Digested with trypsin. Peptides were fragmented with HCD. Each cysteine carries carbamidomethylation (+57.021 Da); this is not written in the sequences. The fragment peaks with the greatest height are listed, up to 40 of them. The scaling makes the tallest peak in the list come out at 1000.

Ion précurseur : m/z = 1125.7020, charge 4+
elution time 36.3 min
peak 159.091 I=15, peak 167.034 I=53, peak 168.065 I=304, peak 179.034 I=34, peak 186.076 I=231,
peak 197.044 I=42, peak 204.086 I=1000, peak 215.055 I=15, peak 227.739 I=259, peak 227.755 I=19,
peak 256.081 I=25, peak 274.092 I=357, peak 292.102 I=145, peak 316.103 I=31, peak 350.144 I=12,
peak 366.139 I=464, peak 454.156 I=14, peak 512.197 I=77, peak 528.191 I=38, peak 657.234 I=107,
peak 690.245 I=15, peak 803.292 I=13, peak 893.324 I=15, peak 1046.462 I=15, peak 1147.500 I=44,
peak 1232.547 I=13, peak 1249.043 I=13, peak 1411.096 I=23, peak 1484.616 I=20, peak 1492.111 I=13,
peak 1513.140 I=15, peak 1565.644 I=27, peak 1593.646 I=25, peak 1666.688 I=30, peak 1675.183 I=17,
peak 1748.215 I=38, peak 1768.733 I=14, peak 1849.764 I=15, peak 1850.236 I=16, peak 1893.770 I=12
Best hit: none found
Precursor neutral mass: 4498.779 Da